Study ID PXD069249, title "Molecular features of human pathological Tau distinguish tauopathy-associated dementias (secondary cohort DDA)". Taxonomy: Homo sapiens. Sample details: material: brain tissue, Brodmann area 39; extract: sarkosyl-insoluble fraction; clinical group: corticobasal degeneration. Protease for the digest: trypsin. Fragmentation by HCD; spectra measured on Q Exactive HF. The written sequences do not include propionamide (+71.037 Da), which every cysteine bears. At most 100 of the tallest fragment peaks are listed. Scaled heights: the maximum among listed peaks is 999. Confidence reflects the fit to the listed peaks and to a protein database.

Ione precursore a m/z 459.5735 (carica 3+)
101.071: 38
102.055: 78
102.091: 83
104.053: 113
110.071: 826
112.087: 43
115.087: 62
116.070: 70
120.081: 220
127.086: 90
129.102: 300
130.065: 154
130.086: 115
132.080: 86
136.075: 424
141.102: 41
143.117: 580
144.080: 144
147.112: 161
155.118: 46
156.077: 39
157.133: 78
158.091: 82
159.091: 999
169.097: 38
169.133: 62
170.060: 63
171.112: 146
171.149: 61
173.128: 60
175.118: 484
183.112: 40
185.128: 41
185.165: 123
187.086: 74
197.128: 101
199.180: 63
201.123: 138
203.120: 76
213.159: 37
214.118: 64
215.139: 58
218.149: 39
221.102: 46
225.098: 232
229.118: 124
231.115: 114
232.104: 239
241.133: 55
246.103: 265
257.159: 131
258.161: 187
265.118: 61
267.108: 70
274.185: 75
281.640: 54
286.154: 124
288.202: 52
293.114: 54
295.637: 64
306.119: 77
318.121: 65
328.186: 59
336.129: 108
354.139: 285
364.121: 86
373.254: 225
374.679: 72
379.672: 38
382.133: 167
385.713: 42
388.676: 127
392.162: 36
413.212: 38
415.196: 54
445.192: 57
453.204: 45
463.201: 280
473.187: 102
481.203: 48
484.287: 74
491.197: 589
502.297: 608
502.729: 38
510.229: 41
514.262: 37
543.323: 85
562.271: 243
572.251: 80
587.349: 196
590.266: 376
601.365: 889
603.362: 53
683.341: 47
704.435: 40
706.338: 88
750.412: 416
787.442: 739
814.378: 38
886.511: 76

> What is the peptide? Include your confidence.
HSEHVWVEVVR (99%)

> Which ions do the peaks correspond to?
175.118 = y1, 274.185 = y2, 373.254 = y3, 502.297 = y4, 601.365 = y5, 787.442 = y6, 886.511 = y7, 225.098 = b2, 354.139 = b3, 491.197 = b4, 246.103 = b4²⁺, 590.266 = b5, 295.637 = b5²⁺, 388.676 = b6²⁺, 502.729 = b8²⁺, 158.091 = y1-NH3, 257.159 = y2-NH3, 484.287 = y4-H2O, 385.713 = y6-NH3²⁺, 336.129 = b3-H2O, 473.187 = b4-H2O, 572.251 = b5-H2O, 379.672 = b6-H2O²⁺, 463.201 = a4, 562.271 = a5, 201.123 = int. VE-CO, 229.118 = int. VE, 258.161 = int. VW-CO, 267.108 = int. EH, 286.154 = int. VW, 328.186 = int. VEV, 415.196 = int. WVE, 453.204 = int. SEHV, 514.262 = int. VWVE, 102.055 = immonium E, 110.071 = immonium H, 112.087 = immonium R-NH3, 159.091 = immonium W